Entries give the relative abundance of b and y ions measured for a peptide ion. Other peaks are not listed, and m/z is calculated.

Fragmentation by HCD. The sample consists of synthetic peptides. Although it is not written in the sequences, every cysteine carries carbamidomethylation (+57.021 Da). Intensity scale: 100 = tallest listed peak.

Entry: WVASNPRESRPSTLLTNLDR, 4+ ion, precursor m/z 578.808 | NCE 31
175.119 6.32 y1
259.140 0.21 y4^2
286.155 4.25 b2
290.146 0.38 y2
309.664 0.43 y5^2
403.230 0.52 y3
514.251 0.23 b9^2
517.273 1.28 y4
565.314 0.39 y10^2
585.655 1.62 y15^3
599.320 0.28 b16^3
618.321 2.78 y5
623.669 0.30 y16^3
652.680 10.66 y17^3
655.320 1.04 b6
676.359 100.00 y18^3
686.881 3.01 y12^2
709.382 67.58 y19^3
713.371 2.06 b19^3
731.405 1.18 y6
811.421 0.57 b7
1129.621 0.65 y10

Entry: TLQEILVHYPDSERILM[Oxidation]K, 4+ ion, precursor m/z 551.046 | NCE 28
147.113 13.64 y1
215.139 53.71 b2
294.148 7.09 y2
343.198 5.65 b3
446.750 22.02 y7^2
468.903 15.59 y11^3
501.926 8.66 y12^3
539.620 15.98 y13^3
552.790 34.89 y9^2
585.324 5.72 b5
598.984 6.12 b15^3
620.329 48.71 y15^3
634.321 31.88 y10^2
636.679 3.95 b16^3
663.015 100.00 y16^3
698.408 4.31 b6
700.710 15.31 y17^3
702.851 40.14 y11^2
752.385 29.22 y12^2
808.927 29.32 y13^2
865.469 29.08 y14^2
929.990 9.81 y15^2
1104.572 18.68 y9

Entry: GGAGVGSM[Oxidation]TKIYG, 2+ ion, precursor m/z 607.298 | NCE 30
115.050 2.22 b2
186.087 15.08 b3
239.103 100.00 y2
243.109 77.10 b4
342.177 42.46 b5
352.187 4.20 y3
399.199 5.22 b6
408.202 1.38 y7^2
431.708 10.17 b10^2
436.713 3.70 y8^2
480.282 7.88 y4
486.247 9.12 y9^2
488.250 3.79 b11^2
514.758 4.32 y10^2
550.276 1.51 y11^2
569.782 1.59 b12^2
581.329 9.39 y5
633.266 3.28 b8
728.365 7.18 y6
734.314 4.06 b9
815.397 12.87 y7
862.409 25.73 b10
872.418 89.99 y8
971.487 7.27 y9
975.493 56.84 b11
1028.508 8.26 y10

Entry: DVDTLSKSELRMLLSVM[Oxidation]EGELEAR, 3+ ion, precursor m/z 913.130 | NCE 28
175.119 39.14 y1
215.103 39.23 b2
246.156 29.00 y2
330.130 24.66 b3
431.177 37.70 b4
674.347 13.15 y6
744.890 28.83 b13^2
801.432 21.58 b14^2
825.421 17.43 y14^2
846.420 16.77 b8
881.963 57.71 y15^2
950.425 19.01 y8
975.463 17.47 b9
990.000 58.89 y17^2
1054.048 42.63 y18^2
1097.564 100.00 y19^2
1136.525 27.93 y10
1154.106 32.08 y20^2
1246.617 20.24 b22^2
1262.143 22.99 y22^2